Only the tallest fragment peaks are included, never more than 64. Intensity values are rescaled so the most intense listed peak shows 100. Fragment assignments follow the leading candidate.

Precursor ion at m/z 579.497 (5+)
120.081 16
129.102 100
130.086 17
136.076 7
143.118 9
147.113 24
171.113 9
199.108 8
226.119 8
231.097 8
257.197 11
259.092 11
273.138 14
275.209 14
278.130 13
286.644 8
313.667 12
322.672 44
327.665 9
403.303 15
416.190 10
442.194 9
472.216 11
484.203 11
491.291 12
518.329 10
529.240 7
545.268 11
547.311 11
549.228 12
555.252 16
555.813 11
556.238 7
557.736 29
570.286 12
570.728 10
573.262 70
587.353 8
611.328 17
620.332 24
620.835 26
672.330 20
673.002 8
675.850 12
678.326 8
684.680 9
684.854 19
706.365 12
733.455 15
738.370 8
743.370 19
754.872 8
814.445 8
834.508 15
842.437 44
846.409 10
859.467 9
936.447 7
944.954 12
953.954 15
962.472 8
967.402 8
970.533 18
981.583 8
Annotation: 129.102: y1-H2O; 573.262: b5; 842.437: b8; 620.835: y10^2 isotope; 620.332: y10^2; 147.113: y1; 672.330: b6; 684.854: y11^2; 743.370: b7; 970.533: b9; 611.328: y10-H2O^2; 130.086: y1-NH3; 120.081: imm. F; 555.252: b5-H2O; 403.303: y3; 953.954: y16-NH3^2; 733.455: y6; 834.508: y7; 275.209: y2; 278.130: b5-H2O^2; 491.291: y8^2; 675.850: y11-H2O^2; 706.365: b13^2; 555.813: y9^2; 259.092: internal EE; 257.197: y2-H2O; 472.216: b4; 545.268: a5; 518.329: y4; 171.113: internal VA; 327.665: b6-H2O^2; 143.118: internal VA-CO; 684.680: y17^3; 442.194: internal PTEN; 962.472: y16^2; 754.872: b14-NH3^2; 199.108: internal PT; 814.445: a8; 981.583: y8; 231.097: internal ET; 556.238: b5-NH3
Proposed peptide: ADRETVAVKPTENNEEEFTSKDKKK
Probability correct: 99%
Molecular formula: C122H201N35O46; Theoretical neutral mass: 2892.4465 Da; Cleavages seen: 17 of 24; Source protein: Eukaryotic translation initiation factor 5B (EIF5B, O60841); Location: 74-98; Organism: Homo sapiens; Order not fixed by the main ion series: A1-E4, P10-N13, S20-K21

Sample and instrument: The specimen is from Homo sapiens. Sample conditions: clinical group: histologically normal; time: fetal; material: ovary; extract: basic reversed-phase peptide fractionation; method: basic reversed-phase fractionation, LTQ Orbitrap Elite; fraction: 09. Proteins were cut into peptides with trypsin. MS2 fragmentation method: HCD.